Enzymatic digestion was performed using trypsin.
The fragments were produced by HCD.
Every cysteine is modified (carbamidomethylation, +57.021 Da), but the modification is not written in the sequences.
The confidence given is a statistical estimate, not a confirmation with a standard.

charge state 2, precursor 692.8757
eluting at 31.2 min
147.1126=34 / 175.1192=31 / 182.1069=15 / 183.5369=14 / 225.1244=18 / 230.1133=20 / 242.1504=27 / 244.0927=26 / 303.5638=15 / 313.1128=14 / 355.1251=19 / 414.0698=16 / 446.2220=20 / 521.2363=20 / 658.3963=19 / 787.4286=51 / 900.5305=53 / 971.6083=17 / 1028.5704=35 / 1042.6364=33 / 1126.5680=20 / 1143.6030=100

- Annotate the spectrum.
  175.1192 [y1 +R] | 658.3963 [y5] | 787.4286 [y6 +E] | 900.5305 [y7 +L] | 1028.5704 [y8 +Q] | 1143.6030 [y9 +D] | 242.1504 [b2 +IQ] | 1126.5680 [y9-NH3] | 225.1244 [b2-NH3] | 244.0927 [QD internal]

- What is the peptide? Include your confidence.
  IQDQLEEQLIR - 0.99

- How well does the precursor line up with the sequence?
  The theoretical m/z is 692.8752, which gives an error of +0.8 ppm.